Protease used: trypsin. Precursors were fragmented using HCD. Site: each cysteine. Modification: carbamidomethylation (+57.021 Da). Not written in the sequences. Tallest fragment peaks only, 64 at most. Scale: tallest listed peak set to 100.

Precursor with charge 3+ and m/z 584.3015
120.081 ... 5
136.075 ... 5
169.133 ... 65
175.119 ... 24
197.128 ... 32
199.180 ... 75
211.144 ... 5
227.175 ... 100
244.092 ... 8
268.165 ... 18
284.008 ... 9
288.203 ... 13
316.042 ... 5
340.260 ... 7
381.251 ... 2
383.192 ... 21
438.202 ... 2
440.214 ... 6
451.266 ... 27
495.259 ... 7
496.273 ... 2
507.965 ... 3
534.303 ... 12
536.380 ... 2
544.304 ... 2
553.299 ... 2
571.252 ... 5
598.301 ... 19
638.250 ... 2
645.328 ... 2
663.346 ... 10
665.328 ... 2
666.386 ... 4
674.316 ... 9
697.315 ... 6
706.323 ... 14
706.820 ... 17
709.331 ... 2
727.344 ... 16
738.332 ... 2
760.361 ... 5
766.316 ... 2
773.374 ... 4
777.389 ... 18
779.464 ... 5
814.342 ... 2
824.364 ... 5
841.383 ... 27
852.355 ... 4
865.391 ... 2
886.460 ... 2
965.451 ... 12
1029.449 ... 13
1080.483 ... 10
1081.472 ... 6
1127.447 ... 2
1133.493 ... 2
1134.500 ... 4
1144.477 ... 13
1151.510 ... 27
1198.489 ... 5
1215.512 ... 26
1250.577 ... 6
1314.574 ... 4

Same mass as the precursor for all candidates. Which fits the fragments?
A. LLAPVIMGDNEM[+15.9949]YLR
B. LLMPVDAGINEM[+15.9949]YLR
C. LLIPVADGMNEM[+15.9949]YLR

C.

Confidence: 99%
Explained peaks:
  136.075 imm. Y
  169.133 internal-PV-CO
  175.119 y1
  197.128 internal-PV
  199.180 a2
  211.144 internal-IP
  227.175 b2
  244.092 internal-NE
  268.165 internal-PVA
  288.203 y2
  340.260 b3
  381.251 internal-IPVA
  383.192 internal-PVAD
  440.214 internal-PVADG
  451.266 y3
  534.303 y4-CH4SO
  536.380 b5
  571.252 internal-PVADGM
  598.301 y4
  663.346 y5-CH4SO
  674.316 y12-CH4SO++
  697.315 y12-H2O++
  706.323 y12++
  706.820 y12++ isotope
  709.331 y5-H2O
  727.344 y5
  777.389 y6-CH4SO
  779.464 b8
  824.364 y6-NH3
  841.383 y6
  965.451 y8-CH4SO
  1029.449 y8
  1080.483 y9-CH4SO
  1127.447 y9-NH3
  1144.477 y9
  1151.510 y10-CH4SO
  1198.489 y10-NH3
  1215.512 y10
  1250.577 y11-CH4SO
  1314.574 y11